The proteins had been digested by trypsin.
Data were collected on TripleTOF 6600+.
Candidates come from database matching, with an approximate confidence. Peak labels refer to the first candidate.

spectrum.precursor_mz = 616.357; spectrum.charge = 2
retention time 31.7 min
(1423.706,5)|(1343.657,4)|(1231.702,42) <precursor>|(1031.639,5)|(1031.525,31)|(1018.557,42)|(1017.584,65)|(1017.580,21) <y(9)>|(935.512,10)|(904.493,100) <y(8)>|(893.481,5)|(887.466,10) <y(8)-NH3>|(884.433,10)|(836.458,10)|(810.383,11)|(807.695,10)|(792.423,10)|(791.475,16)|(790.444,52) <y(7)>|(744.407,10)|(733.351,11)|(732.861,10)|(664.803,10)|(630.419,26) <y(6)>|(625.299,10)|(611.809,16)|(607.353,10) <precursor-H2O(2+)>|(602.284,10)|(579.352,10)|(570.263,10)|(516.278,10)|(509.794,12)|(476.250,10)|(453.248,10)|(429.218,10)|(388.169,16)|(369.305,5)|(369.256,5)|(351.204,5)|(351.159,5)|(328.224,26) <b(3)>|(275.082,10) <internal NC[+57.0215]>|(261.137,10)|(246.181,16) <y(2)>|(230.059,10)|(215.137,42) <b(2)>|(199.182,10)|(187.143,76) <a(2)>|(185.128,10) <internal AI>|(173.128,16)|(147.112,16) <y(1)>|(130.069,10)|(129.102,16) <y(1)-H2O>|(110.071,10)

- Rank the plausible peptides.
  TLLNC[+57.0215]LSAIVK
Certainty: high

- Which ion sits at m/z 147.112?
  m/z 147.112, ion y(1), the last residue (K), charge 1+.

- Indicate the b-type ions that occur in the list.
  b2 and b3.

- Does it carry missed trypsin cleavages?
  The peptide contains none.